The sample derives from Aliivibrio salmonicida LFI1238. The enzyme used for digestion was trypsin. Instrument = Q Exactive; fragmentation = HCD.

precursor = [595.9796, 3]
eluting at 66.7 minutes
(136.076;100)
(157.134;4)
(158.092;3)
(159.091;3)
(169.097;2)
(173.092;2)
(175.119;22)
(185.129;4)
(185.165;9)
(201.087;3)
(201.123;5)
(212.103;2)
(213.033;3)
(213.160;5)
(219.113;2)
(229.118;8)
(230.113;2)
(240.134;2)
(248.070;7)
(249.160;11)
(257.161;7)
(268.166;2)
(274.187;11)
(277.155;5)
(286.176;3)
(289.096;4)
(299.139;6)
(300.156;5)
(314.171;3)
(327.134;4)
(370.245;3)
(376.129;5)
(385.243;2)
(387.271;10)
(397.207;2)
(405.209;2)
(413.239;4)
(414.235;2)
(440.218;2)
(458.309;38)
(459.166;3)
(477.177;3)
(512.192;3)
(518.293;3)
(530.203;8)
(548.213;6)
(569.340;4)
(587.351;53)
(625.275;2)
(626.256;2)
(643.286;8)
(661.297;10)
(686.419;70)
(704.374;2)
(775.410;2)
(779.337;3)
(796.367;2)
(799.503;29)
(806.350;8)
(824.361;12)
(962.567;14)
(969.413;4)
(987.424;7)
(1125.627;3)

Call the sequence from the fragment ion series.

The precursor at m/z 595.9796, charge 3+, has a neutral mass of 1784.917 Da.

y ladder, read from the C-terminal end, beginning with water plus a proton (19.018):
y1 175.119: +156.101 = R
y2 274.187: +99.068 = V
y3 387.271: +113.084 = L/I
y4 458.309: +71.038 = A
y5 587.351: +129.042 = E
y6 686.419: +99.068 = V
y7 799.503: +113.084 = L/I
y8 962.567: +163.064 = Y
y9 1125.627: +163.060 = Y
Last y -> MH+ (whole peptide): 660.30 = an unassigned stretch

Reading the b ions from the N-terminus, with a proton (1.007) as the start:
b2 248.070: +247.063 = possibly C(+57.02) + S (order not shown)
b3 376.129: +128.059 = Q
b4 477.177: +101.048 = T
b5 548.213: +71.036 = A
b6 661.297: +113.084 = L/I
b7 824.361: +163.064 = Y
b8 987.424: +163.063 = Y

What the steps support is [gap 247.063]QTALYYLVEALVR; they leave the rest open. Each L may be isoleucine.

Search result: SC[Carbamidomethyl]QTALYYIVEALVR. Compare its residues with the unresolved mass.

247.063 Da is SC[Carbamidomethyl], whose residues add up to 247.063.
The whole peptide comes to 1784.913 Da, against 1784.917 measured.

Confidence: almost certain
Fragment ions:
136.08  immonium Y
157.13  int. AL-CO
158.09  y1-NH3+
173.09  int. TA
175.12  y1+
185.13  int. AL
185.17  int. IV-CO
201.09  int. EA
201.12  int. VE-CO
212.10  int. QT-H2O
213.16  int. IV
229.12  int. VE
230.11  int. QT
248.07  b2+
249.16  int. LY-CO
257.16  y2-NH3+
268.17  int. TAL-H2O
274.19  y2+
277.16  int. LY
286.18  int. TAL
289.10  int. C[Carbamidomethyl]Q
299.14  int. YY-CO
300.16  int. VEA
314.17  int. EAL
327.13  int. YY
370.25  y3-NH3+
376.13  b3+
387.27  y3+
413.24  int. IVEA
414.24  int. QTAL
440.22  int. LYY
458.31  y4+
459.17  b4-H2O+
477.18  b4+
530.20  b5-H2O+
548.21  b5+
569.34  y5-H2O+
587.35  y5+
643.29  b6-H2O+
661.30  b6+
686.42  y6+
796.37  a7+
799.50  y7+
806.35  b7-H2O+
824.36  b7+
962.57  y8+
969.41  b8-H2O+
987.42  b8+
1125.63  y9+